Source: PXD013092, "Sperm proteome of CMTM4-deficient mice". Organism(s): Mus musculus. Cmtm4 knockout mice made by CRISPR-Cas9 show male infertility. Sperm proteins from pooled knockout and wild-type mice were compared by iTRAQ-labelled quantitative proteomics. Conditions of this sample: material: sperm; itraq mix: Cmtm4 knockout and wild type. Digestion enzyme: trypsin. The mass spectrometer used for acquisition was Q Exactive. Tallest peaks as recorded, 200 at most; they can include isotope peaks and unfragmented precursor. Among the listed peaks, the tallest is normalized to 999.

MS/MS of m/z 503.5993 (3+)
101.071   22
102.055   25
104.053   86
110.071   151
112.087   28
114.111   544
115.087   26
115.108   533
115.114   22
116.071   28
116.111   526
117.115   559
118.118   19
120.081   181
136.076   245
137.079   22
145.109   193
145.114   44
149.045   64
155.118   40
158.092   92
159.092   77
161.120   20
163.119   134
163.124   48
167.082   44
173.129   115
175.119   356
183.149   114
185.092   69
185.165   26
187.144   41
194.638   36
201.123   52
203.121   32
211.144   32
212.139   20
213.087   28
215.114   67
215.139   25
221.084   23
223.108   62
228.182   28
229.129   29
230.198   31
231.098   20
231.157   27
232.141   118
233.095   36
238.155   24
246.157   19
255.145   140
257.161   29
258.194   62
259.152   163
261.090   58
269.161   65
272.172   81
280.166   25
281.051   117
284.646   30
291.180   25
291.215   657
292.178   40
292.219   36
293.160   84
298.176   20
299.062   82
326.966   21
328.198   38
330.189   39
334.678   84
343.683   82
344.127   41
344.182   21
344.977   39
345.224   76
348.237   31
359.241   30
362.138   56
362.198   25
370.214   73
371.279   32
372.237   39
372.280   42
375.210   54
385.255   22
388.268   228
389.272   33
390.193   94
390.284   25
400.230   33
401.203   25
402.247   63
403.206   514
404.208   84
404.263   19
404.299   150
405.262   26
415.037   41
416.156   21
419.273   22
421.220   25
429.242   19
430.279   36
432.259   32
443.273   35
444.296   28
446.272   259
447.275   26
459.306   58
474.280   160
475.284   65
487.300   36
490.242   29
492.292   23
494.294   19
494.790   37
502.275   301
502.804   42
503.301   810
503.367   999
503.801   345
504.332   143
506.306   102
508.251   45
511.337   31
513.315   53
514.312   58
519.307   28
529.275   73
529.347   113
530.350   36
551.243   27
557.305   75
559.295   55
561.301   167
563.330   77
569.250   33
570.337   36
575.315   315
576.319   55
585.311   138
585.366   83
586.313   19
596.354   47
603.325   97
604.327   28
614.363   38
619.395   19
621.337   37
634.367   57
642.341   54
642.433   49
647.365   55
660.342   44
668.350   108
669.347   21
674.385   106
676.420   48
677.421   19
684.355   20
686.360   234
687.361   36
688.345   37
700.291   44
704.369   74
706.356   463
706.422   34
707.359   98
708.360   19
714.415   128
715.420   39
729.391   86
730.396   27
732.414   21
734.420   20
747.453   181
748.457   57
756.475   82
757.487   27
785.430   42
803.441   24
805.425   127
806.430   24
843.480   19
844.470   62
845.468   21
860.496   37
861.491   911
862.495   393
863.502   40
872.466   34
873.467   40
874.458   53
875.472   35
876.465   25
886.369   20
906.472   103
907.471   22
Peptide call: (itraq4)-SGNVTTVMETIGR 99%
Mods: an iTRAQ 4-plex tag on the N-terminus
Chemical formula: C59[13C]3H109N18[15N]O22S
Precursor mass error: -1.7 ppm
Backbone bonds with an ion: 9 of 12
From protein: Complex I assembly factor ACAD9, mitochondrial (Acad9, Q8JZN5)
Position in protein: 461-473
Observed mass: 1507.776 Da
Order not shown by the fragments: G2-N3, V4-T5, I11-G12
Interpreted peaks: {"117.115": "reporter ion", "114.111": "reporter ion", "115.108": "reporter ion", "116.111": "reporter ion", "403.206": "b3", "706.356": "y6", "175.119": "y1", "575.315": "y5", "446.272": "y4", "686.360": "b6-H2O", "145.109": "intact tag", "585.311": "b5-H2O", "805.425": "y7", "232.141": "b1", "906.472": "y8", "707.359": "y6+i", "603.325": "b5", "158.092": "y1-NH3", "104.053": "Imm-M", "404.208": "b3+i", "345.224": "y3", "557.305": "y5-H2O", "704.369": "b6", "215.114": "y2-NH3", "362.138": "internal MET", "576.319": "y5+i", "375.210": "a3", "785.430": "b7-H2O", "344.127": "internal MET-H2O", "328.198": "y3-NH3", "688.345": "y6-H2O", "687.361": "b6-H2O+i", "112.087": "Imm-R-NH3", "604.327": "b5+i", "447.275": "y4+i", "401.203": "internal ETIG", "102.055": "Imm-E", "806.430": "y7+i", "803.441": "b7", "115.114": "reporter ion", "907.471": "y8+i", "344.182": "internal ETI", "586.313": "b5-H2O+i", "708.360": "y6+2i", "429.242": "y4-NH3", "118.118": "reporter ion+i"}